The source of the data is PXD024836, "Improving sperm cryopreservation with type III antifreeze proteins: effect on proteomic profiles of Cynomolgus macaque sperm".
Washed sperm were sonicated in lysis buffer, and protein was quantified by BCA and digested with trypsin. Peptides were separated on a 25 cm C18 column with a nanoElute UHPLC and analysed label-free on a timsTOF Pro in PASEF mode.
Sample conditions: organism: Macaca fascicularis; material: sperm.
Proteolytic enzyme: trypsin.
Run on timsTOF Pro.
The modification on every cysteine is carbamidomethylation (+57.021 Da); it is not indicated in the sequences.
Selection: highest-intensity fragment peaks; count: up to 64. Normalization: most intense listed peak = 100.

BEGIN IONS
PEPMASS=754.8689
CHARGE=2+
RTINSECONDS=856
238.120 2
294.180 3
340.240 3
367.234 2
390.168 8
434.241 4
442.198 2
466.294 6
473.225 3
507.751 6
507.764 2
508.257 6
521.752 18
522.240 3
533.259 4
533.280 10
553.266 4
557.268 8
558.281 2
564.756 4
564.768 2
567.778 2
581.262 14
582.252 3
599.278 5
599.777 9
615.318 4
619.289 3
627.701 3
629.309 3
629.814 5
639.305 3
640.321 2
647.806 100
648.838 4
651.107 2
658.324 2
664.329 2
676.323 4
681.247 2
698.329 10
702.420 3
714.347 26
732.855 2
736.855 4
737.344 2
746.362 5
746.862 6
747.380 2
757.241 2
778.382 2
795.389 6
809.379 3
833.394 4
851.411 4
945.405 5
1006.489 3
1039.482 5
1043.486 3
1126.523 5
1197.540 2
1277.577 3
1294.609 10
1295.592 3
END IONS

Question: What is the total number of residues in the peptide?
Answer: Residue count: 14.

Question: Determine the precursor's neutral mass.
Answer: 1507.723 Da. Working: subtract the proton mass 1.00728 from the m/z, then multiply by 2.

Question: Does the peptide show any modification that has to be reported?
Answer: Negative.

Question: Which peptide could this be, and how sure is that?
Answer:
1) LTPASSTHPNLHAY - confident, 99%

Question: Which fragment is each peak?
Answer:
  294.18 b3-H2O
  390.17 y3
  533.28 internal PNLHA
  581.26 internal PASSTH
  599.28 y11++
  639.31 y12-NH3++
  640.32 b7-H2O
  647.81 y12++
  658.32 b7
  664.33 b13++
  698.33 y13++
  714.35 y6
  746.36 precursor-NH3++
  746.86 precursor-NH3++ iso1
  795.39 b8
  851.41 y7
  1006.49 b10
  1039.48 y9
  1126.52 y10
  1197.54 y11
  1277.58 y12-NH3
  1294.61 y12

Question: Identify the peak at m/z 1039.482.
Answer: For m/z 1039.482, the assignment is y9: the last 9 residues (STHPNLHAY), charge 1+.